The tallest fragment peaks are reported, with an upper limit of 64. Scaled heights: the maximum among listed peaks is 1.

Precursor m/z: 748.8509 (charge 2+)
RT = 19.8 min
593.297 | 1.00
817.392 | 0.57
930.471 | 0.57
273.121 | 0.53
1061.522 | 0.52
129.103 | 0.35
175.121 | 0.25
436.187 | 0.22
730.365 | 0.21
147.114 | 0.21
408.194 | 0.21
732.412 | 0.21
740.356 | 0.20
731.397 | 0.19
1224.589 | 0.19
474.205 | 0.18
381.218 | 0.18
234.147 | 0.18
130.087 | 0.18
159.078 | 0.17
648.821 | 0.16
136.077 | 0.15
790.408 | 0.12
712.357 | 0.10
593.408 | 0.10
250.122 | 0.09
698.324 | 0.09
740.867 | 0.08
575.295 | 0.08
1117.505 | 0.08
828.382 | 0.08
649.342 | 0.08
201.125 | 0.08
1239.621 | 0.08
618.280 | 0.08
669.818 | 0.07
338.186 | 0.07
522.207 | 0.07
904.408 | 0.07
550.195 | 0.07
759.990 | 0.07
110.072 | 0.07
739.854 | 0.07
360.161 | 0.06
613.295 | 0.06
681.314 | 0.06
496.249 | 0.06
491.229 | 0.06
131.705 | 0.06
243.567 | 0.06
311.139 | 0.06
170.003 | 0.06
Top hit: TGNYMLSHPDFSK (prob. 99%)
PTMs: none | Share of listed intensity explained: 71% | Backbone bonds with an ion: 12 of 12 | Protein's organism: Acididesulfobacillus acetoxydans | Observed mass: 1495.687 Da | Termini: one end was not made by the enzyme
Fragment matches: imm(H) = 110.072, y1-H2O = 129.103, y1-NH3 = 130.087, imm(Y) = 136.077, y1 = 147.114, b2 = 159.078, internal-LS = 201.125, y2 = 234.147, b3 = 273.121, internal-LSH = 338.186, internal-PDF = 360.161, y3 = 381.218, a4 = 408.194, b4 = 436.187, y4 = 496.249, y5-H2O = 575.295, y5 = 593.297, y11++ = 669.818, y12++ = 698.324, y6-H2O = 712.357, y6 = 730.365, precursor-H2O++ = 739.854, y7 = 817.392, b8 = 904.408, y8 = 930.471, y9 = 1061.522, y10 = 1224.589

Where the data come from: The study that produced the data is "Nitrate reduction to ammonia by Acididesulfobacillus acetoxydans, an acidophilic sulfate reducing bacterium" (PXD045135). organism=Acididesulfobacillus acetoxydans. Cleavage enzyme: trypsin. Spectra from Orbitrap Exploris 480, fragmentation method HCD.